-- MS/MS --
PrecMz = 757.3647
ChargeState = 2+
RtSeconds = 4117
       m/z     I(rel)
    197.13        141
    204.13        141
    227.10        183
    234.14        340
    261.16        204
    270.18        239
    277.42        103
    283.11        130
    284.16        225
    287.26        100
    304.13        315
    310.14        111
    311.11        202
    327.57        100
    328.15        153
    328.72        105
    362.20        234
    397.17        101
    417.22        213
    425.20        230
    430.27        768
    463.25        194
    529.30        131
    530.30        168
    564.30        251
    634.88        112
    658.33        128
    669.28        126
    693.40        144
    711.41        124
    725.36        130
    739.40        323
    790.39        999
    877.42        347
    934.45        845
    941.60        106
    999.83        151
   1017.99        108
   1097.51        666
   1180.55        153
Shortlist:
#1 IGVM[Oxidation]YGSPETTTGGK (99%)
Modifications: oxidation on M4
Chemical formula: C64H104N16O24S
Precursor error: +1.2 ppm
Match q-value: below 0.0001
Protein match: Protein RecA (recA, O52393)
Measured neutral mass: 1512.715 Da
Order not fixed by the main ion series: I1-V3, P8-E9, G14-K15
Peak labels:
m/z 204.13: y2
m/z 227.10: int. PE
m/z 261.16: y3
m/z 270.18: b3
m/z 283.11: int. M[Oxidation]Y-28
m/z 304.13: int. GVM[Oxidation]
m/z 310.14: int. PET-18
m/z 311.11: int. M[Oxidation]Y
m/z 328.15: int. PET
m/z 362.20: y4
m/z 417.22: b4
m/z 463.25: y5
m/z 564.30: y6
m/z 725.36: prec-64^2
m/z 790.39: y8
m/z 877.42: y9
m/z 934.45: y10
m/z 1097.51: y11
m/z 1180.55: y12-64

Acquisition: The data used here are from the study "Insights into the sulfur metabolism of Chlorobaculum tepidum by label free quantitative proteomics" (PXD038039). The sample was prepared from Chlorobaculum tepidum TLS. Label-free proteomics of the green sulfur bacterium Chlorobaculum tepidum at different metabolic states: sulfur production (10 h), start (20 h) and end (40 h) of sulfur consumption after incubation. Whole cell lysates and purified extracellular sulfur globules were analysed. Enzymatic digestion was performed using trypsin. Note that fragmentation was by HCD.